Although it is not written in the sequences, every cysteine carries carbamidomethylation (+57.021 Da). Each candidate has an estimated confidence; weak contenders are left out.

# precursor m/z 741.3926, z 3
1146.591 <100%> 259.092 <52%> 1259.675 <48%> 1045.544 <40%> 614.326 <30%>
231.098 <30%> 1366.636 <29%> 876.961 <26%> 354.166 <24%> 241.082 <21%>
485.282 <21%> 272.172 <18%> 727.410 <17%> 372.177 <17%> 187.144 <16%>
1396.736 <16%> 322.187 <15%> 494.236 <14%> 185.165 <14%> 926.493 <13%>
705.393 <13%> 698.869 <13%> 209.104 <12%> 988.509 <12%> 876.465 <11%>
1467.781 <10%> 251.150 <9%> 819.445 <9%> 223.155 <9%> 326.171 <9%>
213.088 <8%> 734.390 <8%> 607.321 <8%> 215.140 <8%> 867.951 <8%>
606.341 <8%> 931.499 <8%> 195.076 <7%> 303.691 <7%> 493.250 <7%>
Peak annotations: [(272.172, "y2 +PR"), (485.282, "y4 +NV"), (614.326, "y5 +E"), (727.410, "y6 +I"), (931.499, "y8 +GF"), (1045.544, "y10 +GG"), (1146.591, "y11 +T"), (1259.675, "y12 +I"), (1396.736, "y13 +H"), (698.869, "y13++"), (1467.781, "y14 +A"), (734.390, "y14++"), (819.445, "y16++ +GI"), (876.465, "y17++ +N"), (259.092, "b2 +EE"), (372.177, "b3 +L"), (867.951, "y17-NH3++"), (241.082, "b2-H2O"), (354.166, "b3-H2O"), (231.098, "a2"), (187.144, "IT-CO internal"), (209.104, "AH internal"), (215.140, "IT internal"), (223.155, "HI-CO internal"), (251.150, "HI internal"), (322.187, "IAH internal")]
Sequence: EELVNGIAHITGGGFIENVPR
Posterior probability: 99%
Modifications: none; Molecular formula: C98H156N28O31; Monoisotopic mass: 2221.1491 Da; Precursor mass error: +3.1 ppm; Share of listed intensity explained: 77%; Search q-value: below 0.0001; Observed mass: 2221.156 Da; Order taken from the database: G6-I7, G14-F15, N18-V19, P20-R21

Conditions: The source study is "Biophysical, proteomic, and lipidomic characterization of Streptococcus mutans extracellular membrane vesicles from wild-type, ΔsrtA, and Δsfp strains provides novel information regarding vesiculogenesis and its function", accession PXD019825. Sample source (organism): Streptococcus mutans serotype C. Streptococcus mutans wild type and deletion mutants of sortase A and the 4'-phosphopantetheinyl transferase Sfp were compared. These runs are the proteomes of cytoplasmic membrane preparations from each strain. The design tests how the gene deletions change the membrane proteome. Experimental condition: material: cytoplasmic membrane; medium: Terleckyj defined medium; genotype: wild type. The protease used was trypsin. Analysis was carried out on Q Exactive HF.